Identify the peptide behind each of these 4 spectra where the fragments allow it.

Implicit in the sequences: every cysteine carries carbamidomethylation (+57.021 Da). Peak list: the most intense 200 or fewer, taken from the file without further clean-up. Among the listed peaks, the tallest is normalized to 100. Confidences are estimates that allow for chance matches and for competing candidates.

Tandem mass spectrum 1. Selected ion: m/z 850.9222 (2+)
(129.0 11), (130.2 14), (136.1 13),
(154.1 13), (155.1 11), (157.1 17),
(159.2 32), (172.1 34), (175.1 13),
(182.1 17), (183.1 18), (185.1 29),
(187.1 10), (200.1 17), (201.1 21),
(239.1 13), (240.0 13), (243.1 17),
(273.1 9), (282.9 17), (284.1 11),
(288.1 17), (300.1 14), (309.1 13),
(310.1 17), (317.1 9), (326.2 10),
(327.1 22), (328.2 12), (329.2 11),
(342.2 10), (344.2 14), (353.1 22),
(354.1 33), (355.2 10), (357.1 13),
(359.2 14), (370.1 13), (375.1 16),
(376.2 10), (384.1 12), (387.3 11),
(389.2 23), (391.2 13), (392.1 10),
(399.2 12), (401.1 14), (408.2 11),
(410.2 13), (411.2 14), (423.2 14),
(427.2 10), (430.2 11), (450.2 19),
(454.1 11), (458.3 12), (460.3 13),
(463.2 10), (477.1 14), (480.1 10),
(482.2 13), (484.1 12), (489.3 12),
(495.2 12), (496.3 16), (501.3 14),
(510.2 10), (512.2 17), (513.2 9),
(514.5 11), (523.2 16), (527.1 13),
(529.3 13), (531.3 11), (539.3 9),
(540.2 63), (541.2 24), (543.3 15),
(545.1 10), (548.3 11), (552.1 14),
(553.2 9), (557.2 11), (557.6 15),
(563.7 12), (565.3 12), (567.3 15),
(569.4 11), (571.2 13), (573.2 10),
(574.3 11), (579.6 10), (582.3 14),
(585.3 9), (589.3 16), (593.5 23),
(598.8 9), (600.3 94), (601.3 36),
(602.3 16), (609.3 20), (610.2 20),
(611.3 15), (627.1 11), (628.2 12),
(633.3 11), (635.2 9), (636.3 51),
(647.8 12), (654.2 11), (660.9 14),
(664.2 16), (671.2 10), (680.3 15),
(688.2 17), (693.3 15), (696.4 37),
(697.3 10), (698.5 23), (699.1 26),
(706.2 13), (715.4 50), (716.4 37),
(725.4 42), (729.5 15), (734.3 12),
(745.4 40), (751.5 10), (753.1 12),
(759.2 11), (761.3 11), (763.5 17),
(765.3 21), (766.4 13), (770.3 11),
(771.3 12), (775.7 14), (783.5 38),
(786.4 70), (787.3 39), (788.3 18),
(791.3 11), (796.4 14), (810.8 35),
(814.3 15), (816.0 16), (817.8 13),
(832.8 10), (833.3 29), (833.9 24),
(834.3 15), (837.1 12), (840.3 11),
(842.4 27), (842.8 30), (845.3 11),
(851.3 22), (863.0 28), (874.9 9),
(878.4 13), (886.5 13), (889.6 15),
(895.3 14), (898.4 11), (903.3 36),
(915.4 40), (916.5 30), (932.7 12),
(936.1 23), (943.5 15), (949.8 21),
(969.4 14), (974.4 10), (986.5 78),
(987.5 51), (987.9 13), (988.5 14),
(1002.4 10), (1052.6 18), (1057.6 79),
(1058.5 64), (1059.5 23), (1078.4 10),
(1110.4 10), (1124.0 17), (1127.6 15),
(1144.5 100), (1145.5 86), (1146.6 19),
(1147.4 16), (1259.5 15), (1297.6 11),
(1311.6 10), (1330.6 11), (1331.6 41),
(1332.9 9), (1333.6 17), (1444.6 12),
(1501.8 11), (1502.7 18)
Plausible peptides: unidentified

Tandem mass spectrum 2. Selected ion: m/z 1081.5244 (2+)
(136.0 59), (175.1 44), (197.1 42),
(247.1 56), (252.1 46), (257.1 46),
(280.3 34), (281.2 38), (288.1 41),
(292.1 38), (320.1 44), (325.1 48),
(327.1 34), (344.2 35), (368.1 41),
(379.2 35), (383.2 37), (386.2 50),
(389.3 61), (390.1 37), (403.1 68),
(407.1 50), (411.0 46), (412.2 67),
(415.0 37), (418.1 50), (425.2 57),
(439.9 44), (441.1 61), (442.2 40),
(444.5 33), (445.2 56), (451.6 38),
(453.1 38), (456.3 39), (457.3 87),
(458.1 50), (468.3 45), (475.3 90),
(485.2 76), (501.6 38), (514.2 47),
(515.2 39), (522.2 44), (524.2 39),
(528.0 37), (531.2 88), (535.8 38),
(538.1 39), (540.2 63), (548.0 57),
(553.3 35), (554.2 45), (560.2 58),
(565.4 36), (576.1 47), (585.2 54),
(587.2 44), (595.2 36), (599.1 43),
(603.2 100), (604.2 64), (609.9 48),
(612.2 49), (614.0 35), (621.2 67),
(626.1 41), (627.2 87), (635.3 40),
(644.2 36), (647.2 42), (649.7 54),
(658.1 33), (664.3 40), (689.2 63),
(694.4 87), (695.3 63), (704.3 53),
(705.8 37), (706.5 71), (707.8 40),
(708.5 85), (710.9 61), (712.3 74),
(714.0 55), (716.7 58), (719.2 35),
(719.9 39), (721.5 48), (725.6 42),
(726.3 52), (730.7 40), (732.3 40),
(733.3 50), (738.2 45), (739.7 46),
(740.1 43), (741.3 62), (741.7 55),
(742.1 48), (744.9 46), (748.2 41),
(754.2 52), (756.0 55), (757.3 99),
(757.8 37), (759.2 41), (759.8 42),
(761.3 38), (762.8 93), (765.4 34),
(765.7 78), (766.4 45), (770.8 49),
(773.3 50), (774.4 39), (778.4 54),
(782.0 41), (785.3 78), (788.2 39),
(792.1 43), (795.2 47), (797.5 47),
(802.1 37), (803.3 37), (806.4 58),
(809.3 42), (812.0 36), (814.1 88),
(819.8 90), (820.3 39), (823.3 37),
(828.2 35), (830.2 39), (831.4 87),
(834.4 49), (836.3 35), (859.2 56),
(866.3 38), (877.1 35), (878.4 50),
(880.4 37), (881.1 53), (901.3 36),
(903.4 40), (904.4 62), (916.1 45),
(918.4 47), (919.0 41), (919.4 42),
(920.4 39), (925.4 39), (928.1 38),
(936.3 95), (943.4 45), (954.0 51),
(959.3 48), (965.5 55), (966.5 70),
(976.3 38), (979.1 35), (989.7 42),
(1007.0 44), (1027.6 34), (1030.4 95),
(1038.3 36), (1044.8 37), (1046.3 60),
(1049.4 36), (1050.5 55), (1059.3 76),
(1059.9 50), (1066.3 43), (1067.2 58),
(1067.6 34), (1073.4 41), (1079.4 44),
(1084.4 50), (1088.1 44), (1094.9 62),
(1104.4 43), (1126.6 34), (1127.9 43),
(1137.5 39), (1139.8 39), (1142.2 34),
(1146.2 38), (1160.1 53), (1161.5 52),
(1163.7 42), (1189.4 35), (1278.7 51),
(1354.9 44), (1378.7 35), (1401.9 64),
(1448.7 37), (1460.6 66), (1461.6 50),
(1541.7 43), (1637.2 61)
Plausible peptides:
1) ETINYYSEIIQNYQQQK: 80%
Fragment ions: 136.0 = imm. Y | 344.2 = b3+ | 403.1 = y3+ | 531.2 = y4+ | 603.2 = b5-H2O+ | 621.2 = b5+ | 936.3 = y7+ | 1049.4 = y8+ | 1378.7 = y11+ | 1541.7 = y12+

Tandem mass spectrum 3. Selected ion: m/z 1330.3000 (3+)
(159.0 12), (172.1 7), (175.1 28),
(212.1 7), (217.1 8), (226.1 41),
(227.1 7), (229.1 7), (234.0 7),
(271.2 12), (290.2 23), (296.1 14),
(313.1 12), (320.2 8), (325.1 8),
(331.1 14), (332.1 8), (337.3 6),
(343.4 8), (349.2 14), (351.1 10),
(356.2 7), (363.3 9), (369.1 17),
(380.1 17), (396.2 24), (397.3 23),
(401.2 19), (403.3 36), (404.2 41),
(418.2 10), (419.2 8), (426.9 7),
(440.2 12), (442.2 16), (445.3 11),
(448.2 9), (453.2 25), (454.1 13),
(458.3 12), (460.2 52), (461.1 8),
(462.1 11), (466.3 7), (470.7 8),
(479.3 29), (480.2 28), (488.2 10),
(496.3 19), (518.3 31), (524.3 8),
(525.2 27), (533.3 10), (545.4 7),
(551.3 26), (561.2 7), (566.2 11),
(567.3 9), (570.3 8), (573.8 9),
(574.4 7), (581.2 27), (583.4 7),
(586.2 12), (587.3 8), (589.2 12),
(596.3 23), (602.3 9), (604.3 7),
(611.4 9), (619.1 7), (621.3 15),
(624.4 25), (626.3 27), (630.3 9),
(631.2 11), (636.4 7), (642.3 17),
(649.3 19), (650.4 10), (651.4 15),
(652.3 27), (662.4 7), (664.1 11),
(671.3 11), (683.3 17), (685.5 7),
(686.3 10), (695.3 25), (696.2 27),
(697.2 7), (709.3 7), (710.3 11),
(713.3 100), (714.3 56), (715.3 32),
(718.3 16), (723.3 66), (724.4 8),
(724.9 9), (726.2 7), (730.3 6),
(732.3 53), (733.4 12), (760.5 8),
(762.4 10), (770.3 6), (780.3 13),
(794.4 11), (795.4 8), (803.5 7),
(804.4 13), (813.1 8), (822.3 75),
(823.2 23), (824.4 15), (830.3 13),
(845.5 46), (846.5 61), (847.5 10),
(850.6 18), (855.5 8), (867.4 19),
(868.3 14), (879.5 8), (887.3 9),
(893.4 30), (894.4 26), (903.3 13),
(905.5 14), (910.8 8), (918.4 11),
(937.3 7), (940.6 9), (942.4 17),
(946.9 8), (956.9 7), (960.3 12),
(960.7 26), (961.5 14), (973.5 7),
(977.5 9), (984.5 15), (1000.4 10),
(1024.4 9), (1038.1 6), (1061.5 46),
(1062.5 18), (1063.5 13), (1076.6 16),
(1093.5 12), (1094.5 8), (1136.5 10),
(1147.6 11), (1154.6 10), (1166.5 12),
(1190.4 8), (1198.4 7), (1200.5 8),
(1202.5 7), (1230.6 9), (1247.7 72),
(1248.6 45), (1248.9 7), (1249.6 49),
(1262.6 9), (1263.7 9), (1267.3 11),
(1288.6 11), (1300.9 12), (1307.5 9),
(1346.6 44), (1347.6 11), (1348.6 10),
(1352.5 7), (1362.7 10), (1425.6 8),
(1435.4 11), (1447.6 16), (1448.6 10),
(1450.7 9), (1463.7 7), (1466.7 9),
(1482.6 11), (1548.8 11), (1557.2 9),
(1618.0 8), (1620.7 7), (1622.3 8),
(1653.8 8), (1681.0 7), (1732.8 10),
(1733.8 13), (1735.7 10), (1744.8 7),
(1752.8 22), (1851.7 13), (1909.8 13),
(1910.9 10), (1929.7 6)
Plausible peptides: no reliable match

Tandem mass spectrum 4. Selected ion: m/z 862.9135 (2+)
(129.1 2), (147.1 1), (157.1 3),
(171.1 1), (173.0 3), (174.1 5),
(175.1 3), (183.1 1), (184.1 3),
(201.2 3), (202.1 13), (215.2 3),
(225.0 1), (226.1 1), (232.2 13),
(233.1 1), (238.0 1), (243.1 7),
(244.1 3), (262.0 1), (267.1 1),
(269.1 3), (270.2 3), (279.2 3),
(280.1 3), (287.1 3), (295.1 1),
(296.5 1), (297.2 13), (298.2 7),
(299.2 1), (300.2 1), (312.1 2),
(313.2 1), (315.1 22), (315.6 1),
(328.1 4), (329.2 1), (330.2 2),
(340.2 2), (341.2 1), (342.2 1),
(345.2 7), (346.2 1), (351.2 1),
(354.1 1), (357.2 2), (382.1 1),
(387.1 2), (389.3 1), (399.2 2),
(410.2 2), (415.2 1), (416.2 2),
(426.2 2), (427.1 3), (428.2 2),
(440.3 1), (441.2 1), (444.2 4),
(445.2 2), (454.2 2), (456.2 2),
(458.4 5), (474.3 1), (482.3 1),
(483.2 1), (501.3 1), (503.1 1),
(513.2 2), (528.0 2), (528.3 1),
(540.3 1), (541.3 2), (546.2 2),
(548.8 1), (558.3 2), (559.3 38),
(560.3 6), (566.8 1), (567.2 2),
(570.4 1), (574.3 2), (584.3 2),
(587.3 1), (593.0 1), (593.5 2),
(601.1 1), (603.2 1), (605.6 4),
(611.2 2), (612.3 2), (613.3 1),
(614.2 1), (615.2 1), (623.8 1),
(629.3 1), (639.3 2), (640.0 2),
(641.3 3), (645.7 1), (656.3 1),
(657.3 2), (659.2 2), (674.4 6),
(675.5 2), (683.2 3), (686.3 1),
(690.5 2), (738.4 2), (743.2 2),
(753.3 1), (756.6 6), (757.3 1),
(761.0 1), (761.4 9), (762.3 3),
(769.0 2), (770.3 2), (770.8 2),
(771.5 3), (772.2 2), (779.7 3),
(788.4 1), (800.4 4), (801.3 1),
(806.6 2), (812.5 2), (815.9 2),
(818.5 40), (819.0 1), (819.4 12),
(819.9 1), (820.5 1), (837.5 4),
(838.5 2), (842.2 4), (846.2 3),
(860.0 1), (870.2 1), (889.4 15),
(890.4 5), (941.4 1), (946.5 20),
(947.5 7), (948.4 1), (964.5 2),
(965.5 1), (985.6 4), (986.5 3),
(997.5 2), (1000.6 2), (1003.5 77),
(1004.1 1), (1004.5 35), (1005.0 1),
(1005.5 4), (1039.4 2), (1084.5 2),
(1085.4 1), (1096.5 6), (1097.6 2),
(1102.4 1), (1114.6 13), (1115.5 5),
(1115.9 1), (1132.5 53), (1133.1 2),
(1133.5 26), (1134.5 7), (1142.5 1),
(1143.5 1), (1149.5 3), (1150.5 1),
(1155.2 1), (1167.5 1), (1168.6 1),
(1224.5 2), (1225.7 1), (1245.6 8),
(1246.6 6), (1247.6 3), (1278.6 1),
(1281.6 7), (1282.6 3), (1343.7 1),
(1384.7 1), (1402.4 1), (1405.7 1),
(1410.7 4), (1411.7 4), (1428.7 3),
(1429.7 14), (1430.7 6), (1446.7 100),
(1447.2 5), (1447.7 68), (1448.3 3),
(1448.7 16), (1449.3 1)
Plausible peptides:
1) KDIFST[Phospho]GRFM[Oxidation]TGIR: 25%
2) KDIFS[Phospho]TGRFM[Oxidation]TGIR: 10%
3) KDIFSTGRFM[Oxidation]T[Phospho]GIR: 10%
Positional isomers that this scan does not fully resolve.
Fragment ions (best match): 157.1 = y1-H2O+ | 328.1 = y3-NH3+ | 345.2 = y3+ | 674.4 = b6-H3PO4+ | 675.5 = b6-H3PO4+ isotope | 812.5 = b7-NH3+ | 985.6 = b8+ | 986.5 = b8+ isotope | 1114.6 = b9-H2O+ | 1132.5 = b9+

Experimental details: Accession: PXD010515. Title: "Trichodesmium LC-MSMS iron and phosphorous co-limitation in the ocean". Taxonomy: Trichodesmium erythraeum IMS101. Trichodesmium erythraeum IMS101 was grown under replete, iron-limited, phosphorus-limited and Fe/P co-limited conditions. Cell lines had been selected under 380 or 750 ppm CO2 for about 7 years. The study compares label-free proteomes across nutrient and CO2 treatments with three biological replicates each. Recorded for this sample: strain: IMS101. The enzyme used for digestion was trypsin. Data were collected on Orbitrap Fusion. The fragment scans are low resolution (about ±0.5 m/z).